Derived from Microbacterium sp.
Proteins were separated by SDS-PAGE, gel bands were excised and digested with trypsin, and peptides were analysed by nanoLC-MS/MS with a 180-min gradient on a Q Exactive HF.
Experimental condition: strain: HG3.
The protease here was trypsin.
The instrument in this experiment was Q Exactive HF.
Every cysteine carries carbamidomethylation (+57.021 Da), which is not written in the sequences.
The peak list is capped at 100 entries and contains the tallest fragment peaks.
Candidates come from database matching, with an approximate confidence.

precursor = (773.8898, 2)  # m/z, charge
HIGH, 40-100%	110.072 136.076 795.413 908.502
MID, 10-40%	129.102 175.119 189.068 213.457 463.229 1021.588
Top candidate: MGSSYILPEHVWK
Match confidence: 90%
Modified residues: none
Calculated monoisotopic mass: 1545.7650 Da
Error: +0.0 ppm
Backbone bonds with an ion: 4 of 12
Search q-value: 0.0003
Order not shown by the fragments: M1-G2, S3-Y5, P8-K13
Assigned peaks: {"795.413": "y6+", "908.502": "y7+", "1021.588": "y8+", "189.068": "b2+", "129.102": "y1-H2O+", "463.229": "internal-PEHV", "110.072": "imm(H)", "136.076": "imm(Y)"}